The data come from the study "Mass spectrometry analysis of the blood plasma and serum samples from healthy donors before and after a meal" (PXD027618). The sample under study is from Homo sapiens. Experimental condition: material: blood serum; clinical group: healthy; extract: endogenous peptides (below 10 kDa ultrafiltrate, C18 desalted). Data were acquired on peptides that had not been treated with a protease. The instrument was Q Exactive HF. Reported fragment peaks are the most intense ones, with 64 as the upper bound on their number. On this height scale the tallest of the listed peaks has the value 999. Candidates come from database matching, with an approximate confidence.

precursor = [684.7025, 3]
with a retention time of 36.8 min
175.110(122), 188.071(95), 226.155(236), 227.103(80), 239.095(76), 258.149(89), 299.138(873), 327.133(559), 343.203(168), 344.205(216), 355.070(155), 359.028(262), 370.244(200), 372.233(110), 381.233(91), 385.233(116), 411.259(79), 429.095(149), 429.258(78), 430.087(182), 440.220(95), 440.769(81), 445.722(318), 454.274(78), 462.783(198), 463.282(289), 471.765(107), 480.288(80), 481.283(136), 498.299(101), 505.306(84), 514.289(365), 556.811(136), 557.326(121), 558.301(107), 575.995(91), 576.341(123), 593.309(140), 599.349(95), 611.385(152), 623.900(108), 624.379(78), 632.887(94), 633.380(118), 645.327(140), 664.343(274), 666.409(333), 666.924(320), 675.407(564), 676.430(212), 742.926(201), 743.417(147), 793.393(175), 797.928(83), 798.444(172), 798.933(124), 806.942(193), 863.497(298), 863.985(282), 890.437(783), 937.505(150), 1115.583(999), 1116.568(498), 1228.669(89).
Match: YYLQGAKIPKPEASFSPR
Est. probability: 0.99
Chemical formula: C96H146N24O26
Calculated monoisotopic mass: 2051.0840 Da
Error: +0.8 ppm
Bond coverage: 9 of 17
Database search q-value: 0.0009
Precursor neutral mass: 2051.086 Da
Ion assignments:
m/z 226.155: PK internal
m/z 227.103: PE internal
m/z 299.138: a_2
m/z 327.133: b_2
m/z 370.244: GAKI internal
m/z 440.220: b_3
m/z 445.722: y_8^2+
m/z 558.301: y_10^2+
m/z 575.995: y_16^3+
m/z 593.309: y_5
m/z 664.343: y_6
m/z 742.926: y_14^2+
m/z 793.393: y_7
m/z 797.928: y_15-H2O^2+
m/z 798.444: y_15-NH3^2+
m/z 806.942: y_15^2+
m/z 863.497: y_16^2+
m/z 890.437: y_8
m/z 937.505: b_8
m/z 1115.583: y_10
m/z 1228.669: y_11